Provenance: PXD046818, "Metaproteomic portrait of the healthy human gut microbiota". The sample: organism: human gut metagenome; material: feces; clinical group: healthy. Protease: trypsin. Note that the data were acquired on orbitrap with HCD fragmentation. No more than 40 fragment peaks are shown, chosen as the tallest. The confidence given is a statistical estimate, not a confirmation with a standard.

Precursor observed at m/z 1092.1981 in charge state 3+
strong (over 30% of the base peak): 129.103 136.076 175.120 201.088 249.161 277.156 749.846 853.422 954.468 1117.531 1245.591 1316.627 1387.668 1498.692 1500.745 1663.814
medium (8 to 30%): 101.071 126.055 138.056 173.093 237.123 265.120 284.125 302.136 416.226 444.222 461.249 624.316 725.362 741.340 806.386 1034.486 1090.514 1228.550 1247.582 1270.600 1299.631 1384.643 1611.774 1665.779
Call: AETYTGGLKYDANNIYLAAQYTQTYNATR [very high]
Modifications: none
Monoisotopic mass: 3273.5578 Da
Bonds covered: 17 of 28
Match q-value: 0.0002
Measured neutral mass: 3273.572 Da
Ions assigned:
| m/z | ion |
|---|---|
| 101.071 | imm Q |
| 136.076 | imm Y |
| 173.093 | a2 |
| 175.120 | y1 |
| 201.088 | b2 |
| 237.123 | int. TY-CO |
| 249.161 | int. IY-CO |
| 265.120 | int. TY |
| 277.156 | int. IY |
| 284.125 | b3-H2O |
| 302.136 | b3 |
| 444.222 | y4-NH3 |
| 461.249 | y4 |
| 624.316 | y5 |
| 725.362 | y6 |
| 741.340 | b14-NH3^2 |
| 749.846 | b14^2 |
| 806.386 | b15^2 |
| 853.422 | y7 |
| 954.468 | y8 |
| 1117.531 | y9 |
| 1245.591 | y10 |
| 1270.600 | b12 |
| 1316.627 | y11 |
| 1384.643 | b13 |
| 1387.668 | y12 |
| 1498.692 | b14 |
| 1500.745 | y13 |
| 1611.774 | b15 |
| 1663.814 | y14 |